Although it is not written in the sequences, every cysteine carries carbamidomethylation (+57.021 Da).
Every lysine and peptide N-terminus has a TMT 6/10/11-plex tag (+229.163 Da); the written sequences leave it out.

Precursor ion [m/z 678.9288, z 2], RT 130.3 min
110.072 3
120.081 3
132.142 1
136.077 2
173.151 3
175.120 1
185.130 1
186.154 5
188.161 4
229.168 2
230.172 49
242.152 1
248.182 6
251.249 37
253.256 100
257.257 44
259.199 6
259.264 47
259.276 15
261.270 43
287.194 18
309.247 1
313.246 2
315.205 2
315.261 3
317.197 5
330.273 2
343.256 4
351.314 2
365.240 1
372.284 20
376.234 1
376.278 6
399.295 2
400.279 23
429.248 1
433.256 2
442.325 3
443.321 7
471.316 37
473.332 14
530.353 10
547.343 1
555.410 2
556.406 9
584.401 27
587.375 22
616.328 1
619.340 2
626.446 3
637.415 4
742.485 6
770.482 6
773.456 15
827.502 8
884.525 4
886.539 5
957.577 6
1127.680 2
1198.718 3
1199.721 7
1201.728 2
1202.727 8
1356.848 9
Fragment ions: {"230.172": "tag ion", "259.199": "a1+", "287.194": "b1+", "372.284": "a2+", "376.278": "y1+", "400.279": "b2+", "443.321": "a3+", "471.316": "b3+", "473.332": "y2+", "530.353": "y3+", "556.406": "a4+", "584.401": "b4+", "587.375": "y4+", "742.485": "a5+", "770.482": "b5+", "773.456": "y5+", "827.502": "b6+", "884.525": "b7+", "886.539": "y6+", "957.577": "y7+", "1356.848": "precursor+"}
Rank 1: GIALWGGPK
Estimated probability: 99%
Mods: only the fixed ones | Monoisotopic mass: 1355.8331 Da | Precursor mass error: +7.3 ppm | Share of listed intensity explained: 44% | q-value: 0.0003 | Order taken from the database: none

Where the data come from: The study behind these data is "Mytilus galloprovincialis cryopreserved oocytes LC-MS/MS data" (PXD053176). The biological source of the sample is Mytilus galloprovincialis. Sample conditions: material: oocytes; multiplexed conditions: seawater control, DMSO 1.5 M, ethylene glycol 1.5 M, each cryoprotectant with flash freezing or monitored slow freezing; fraction: 8. Peptides were produced with trypsin as the protease. The mass spectrometer used for acquisition was LTQ Orbitrap Elite.